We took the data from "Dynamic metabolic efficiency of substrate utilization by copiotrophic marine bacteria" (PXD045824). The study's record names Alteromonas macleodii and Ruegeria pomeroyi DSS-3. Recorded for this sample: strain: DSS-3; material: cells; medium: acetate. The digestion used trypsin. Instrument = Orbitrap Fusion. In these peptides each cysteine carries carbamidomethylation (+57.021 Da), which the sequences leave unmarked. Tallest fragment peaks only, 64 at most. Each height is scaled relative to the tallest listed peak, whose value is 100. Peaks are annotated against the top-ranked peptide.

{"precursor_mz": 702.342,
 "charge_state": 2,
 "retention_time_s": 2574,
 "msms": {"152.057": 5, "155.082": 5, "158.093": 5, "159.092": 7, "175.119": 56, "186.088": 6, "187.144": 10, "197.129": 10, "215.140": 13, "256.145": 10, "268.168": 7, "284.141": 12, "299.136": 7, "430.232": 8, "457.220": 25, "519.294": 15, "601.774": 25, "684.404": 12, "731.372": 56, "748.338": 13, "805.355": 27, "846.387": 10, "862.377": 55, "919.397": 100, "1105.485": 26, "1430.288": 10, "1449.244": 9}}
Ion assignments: y1 (175.119), y5 (519.294), y7 (731.372), y8 (846.387), b2 (215.140), y1-NH3 (158.093), b2-H2O (197.129), b3-H2O (268.168), a2 (187.144)
Best hit: ITANGTDPDGSTVR - 90%
Theoretical neutral mass: 1402.6688 Da
Explained intensity: 34%
Bond coverage: 5 of 13
Protein: Type I secretion target repeat protein (SPO2716, Q5LPY0)
Precursor neutral mass: 1402.669 Da